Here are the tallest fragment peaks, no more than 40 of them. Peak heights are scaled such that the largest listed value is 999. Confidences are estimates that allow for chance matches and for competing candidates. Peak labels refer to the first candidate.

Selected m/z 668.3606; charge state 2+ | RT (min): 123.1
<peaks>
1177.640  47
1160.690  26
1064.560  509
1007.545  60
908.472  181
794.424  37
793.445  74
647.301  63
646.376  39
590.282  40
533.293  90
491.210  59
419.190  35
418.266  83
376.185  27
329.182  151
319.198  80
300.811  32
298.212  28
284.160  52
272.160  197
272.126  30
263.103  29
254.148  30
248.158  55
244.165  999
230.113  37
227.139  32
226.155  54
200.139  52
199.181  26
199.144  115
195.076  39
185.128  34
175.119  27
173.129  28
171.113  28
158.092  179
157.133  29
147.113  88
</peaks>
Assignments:
- 147.113: y1 +K
- 248.158: y2 +T
- 319.198: y3 +A
- 418.266: y4 +V
- 533.293: y5 +D
- 646.376: y6 +I
- 793.445: y7 +F
- 908.472: y8 +D
- 1007.545: y9 +V
- 1064.560: y10 +G
- 1177.640: y11 +L
- 272.160: b2 +(+57.02)-TL
- 329.182: b3 +G
- 254.148: b2-H2O
- 244.165: a2
- 171.113: LG internal
- 263.103: DF internal
- 272.126: GVD internal
- 376.185: DFI internal
- 419.190: GVDF internal
- 491.210: DFID internal
Candidate sequences:
#1 (+57.02)-TLGVDFIDVATK (80%)
Observed mass: 1334.707 Da

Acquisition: The sample was sourced from Rattus norvegicus. Sample conditions: strain: Sprague-Dawley; material: liver; treatment: none (standard diet alone); dose: 0 mg/kg body weight; medium: standard diet; time: 12 weeks. Protein digestion was performed with trypsin. MS/MS on Q Exactive, fragmentation by HCD.